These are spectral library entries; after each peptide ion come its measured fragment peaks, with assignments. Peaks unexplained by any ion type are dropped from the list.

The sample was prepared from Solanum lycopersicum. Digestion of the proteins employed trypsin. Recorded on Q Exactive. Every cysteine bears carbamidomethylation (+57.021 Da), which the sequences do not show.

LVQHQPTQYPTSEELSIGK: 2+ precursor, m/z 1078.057
110.071 12 immonium H
129.103 10 y1-18
147.113 7 y1
204.135 40 y2
266.125 55 internal QH
317.217 10 y3
341.218 7 b3
404.251 15 y4
450.283 14 a4
478.279 23 b4
517.339 11 y5
606.336 100 b5
907.951 14 y16^2
932.485 10 b8
1060.556 49 y10
1095.554 28 b9
1223.617 23 y11
1549.766 96 y14
1660.799 12 y15-17
Certainty: high

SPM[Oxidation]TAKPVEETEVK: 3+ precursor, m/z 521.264
129.102 100 y1-18
130.087 31 y1-17
147.113 42 y1
157.097 44 a2
185.092 22 b2
228.169 5 y2-18
246.182 38 y2
326.173 7 internal PVE
357.210 6 y3-18
465.741 27 y8^2
476.272 8 y4
492.253 18 y13^3
605.313 7 y5
615.833 6 y11^2
657.351 8 y12-64^2
685.304 7 internal PVEETE
689.346 6 y12^2
734.356 31 y6
833.428 9 y7
930.479 55 y8
Certainty: high

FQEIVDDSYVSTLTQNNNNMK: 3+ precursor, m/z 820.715
120.081 80 immonium F
129.103 12 y1-18
130.085 7 y1-17
136.076 100 immonium Y
147.113 14 y1
213.162 7 internal IV
215.140 12 internal TL
243.134 7 internal EI
258.109 8 internal QE
276.134 60 b2
392.194 10 y3
405.177 58 b3
506.243 10 y4
518.258 14 b4
617.334 26 b5
620.282 26 y5
673.324 8 y12-18^2
734.326 40 y6
763.879 25 y13^2
845.368 30 y7-17
862.385 14 y7
916.408 15 b8-18
946.391 10 y8-17
963.432 88 y8
1076.521 13 y9
1077.526 16 y9 isotope
1079.470 11 b9-18
1097.496 13 b9
1247.585 10 y11-17
1264.600 31 y11
Certainty: high